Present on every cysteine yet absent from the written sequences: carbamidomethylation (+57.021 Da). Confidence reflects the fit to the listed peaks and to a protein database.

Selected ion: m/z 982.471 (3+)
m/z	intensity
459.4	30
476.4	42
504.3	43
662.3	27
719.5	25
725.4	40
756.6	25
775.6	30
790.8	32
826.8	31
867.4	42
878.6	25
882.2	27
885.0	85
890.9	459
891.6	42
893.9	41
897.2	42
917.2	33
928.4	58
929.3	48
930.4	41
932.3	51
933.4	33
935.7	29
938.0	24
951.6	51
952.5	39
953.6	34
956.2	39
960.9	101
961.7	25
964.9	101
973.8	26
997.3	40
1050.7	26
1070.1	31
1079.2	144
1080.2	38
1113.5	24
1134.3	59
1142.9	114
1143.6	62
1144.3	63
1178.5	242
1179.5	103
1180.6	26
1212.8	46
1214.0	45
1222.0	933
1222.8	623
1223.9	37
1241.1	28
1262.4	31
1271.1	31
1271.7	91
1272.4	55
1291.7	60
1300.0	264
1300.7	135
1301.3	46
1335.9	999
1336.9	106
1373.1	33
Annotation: {"504.3": "b5", "662.3": "b7", "956.2": "b17^2", "1142.9": "y18^2", "1178.5": "y19^2", "1222.0": "y20^2", "1300.0": "y22^2", "1335.9": "b23^2"}
Peptide call: YLAGVSAQYESEVVYHNMEKELEEK
Reliability: high
Mods: none; Formula: C130H197N31O45S; Matched intensity: 42%; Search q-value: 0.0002; From protein: Iron-sulfur cluster assembly SufBD family protein SAV0846 (SAV0846, Q99VF9); Location: 115-139; Residues whose order the peaks leave open: Y1-A3, G4-V5, Q8-N17, M18-E23, E24-K25

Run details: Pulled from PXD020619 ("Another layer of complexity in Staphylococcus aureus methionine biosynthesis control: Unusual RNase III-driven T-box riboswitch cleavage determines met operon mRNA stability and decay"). organism=Staphylococcus aureus subsp. aureus str. Newman. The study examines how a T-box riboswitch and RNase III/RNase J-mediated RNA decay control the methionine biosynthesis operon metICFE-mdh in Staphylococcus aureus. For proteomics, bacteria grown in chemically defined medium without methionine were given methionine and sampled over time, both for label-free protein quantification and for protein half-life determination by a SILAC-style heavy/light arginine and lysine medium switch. Sample details: strain: Newman; material: cells; medium: chemically defined medium without methionine; treatment: methionine addition after methionine deprivation; dose: 10 mM methionine; time: 60 min after methionine addition; method: Orbitrap Elite, label-free. The proteins were cleaved with trypsin. MS2 fragmentation method: CID. Fragment masses are of low resolution, good to about 0.5 m/z.